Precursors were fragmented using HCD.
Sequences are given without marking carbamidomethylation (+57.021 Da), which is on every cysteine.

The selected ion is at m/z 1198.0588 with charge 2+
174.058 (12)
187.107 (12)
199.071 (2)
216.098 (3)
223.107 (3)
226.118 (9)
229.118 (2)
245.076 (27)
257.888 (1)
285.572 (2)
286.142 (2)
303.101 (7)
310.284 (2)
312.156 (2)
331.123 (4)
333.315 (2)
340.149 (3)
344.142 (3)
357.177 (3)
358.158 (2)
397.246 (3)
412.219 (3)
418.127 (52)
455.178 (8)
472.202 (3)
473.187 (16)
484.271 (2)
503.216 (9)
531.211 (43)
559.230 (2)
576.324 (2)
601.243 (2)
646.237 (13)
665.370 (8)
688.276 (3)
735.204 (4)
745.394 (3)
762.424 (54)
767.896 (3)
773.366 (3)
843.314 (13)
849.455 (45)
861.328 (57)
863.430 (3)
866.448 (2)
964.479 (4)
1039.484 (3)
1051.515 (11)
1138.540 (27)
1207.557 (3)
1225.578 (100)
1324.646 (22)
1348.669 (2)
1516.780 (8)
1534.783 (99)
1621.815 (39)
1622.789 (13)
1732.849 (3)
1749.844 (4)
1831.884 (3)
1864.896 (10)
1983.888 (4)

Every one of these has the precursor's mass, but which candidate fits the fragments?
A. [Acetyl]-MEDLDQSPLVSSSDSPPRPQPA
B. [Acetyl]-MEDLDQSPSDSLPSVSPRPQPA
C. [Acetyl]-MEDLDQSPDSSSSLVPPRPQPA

[Acetyl]-MEDLDQSPLVSSSDSPPRPQPA, candidate A.

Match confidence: 99%
Assigned peaks: b1 (174.06) | y2 (187.11) | QS internal (216.10) | PQ internal (226.12) | DL internal (229.12) | ED internal (245.08) | b2 (303.10) | DQS internal (331.12) | EDL-H2O internal (340.15) | DLD internal (344.14) | LDQ internal (357.18) | EDL internal (358.16) | SPLV internal (397.25) | y4 (412.22) | b3 (418.13) | DLDQ internal (472.20) | EDLD internal (473.19) | a4 (503.22) | b4 (531.21) | PPRPQ internal (576.32) | b5 (646.24) | y6 (665.37) | y7-NH3 (745.39) | y7 (762.42) | y15(2+) (767.90) | b7-H2O (843.31) | y8 (849.46) | b7 (861.33) | y9 (964.48) | y10 (1051.52) | y11 (1138.54) | y12-H2O (1207.56) | y12 (1225.58) | y13 (1324.65) | y15-H2O (1516.78) | y15 (1534.78) | y16 (1621.82) | y17-NH3 (1732.85) | y18 (1864.90) | b18 (1983.89)